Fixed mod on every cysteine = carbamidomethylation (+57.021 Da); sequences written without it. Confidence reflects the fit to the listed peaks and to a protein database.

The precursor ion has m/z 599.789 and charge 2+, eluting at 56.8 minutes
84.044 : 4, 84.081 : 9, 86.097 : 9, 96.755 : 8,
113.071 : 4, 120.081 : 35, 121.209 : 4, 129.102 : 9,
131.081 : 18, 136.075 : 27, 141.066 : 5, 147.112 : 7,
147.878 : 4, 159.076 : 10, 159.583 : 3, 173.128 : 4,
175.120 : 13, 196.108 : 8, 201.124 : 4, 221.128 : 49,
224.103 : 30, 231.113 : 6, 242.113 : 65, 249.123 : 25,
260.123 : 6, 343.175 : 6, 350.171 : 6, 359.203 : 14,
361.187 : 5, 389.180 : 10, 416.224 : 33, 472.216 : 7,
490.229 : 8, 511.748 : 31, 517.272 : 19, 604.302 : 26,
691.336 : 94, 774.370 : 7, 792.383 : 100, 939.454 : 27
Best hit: GTTFTSSTGPSR [confident]
PTMs: none
Chemical formula: C49H79N15O20
Intensity explained: 80%
Cleavages seen: 9 of 11
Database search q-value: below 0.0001
Protein: MAM and LDL-receptor class A domain-containing protein 1 (TRIADDRAFT_59472, B3S5T8)
Ion assignments:
120.081  imm. F
131.081  a2
141.066  b2-H2O
159.076  b2
175.120  y1
221.128  internal-TF-CO
231.113  internal-TF-H2O
242.113  b3-H2O
249.123  internal-TF
260.123  b3
350.171  internal-TTF
359.203  y3
389.180  b4-H2O
416.224  y4
490.229  b5-H2O
511.748  y10-H2O++
517.272  y5
604.302  y6
691.336  y7
774.370  y8-H2O
792.383  y8
939.454  y9

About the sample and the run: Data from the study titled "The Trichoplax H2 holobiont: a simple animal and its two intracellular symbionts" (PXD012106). Sample species: Trichoplax sp. H2. Sample details: material: whole animals. The sample was digested using trypsin. Spectra from Q Exactive, fragmentation method HCD.